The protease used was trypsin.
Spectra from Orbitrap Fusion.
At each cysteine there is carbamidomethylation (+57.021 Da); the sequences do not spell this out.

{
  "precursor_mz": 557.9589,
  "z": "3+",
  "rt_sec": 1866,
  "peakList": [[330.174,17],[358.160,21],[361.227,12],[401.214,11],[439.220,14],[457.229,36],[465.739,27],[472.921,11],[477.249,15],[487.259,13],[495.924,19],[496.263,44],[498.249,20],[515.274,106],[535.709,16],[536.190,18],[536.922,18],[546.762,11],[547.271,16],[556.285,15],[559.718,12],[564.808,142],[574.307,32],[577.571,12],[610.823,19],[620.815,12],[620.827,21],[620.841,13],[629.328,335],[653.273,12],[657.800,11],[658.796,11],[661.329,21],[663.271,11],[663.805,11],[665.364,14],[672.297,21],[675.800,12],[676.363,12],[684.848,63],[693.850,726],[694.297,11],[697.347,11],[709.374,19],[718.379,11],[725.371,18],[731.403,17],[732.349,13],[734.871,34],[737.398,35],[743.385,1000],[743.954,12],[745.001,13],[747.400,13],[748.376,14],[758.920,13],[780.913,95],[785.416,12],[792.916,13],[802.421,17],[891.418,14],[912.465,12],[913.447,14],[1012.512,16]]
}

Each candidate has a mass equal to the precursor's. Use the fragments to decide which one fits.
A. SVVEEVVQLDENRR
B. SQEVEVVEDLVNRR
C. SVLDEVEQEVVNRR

Final answer: A, SVVEEVVQLDENRR.

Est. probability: 99%
Ions assigned: internal VEE 358.16, y7-NH3^2 457.23, y7^2 465.74, y12^3 495.92, y8^2 515.27, y9^2 564.81, y4 574.31, y10-NH3^2 620.82, y10^2 629.33, y5-NH3 672.30, y11-H2O^2 684.85, y11^2 693.85, y12-NH3^2 734.87, y12^2 743.39, y13^2 792.92, y6 802.42, y7-H2O 912.47, y7-NH3 913.45, y8-NH3 1012.51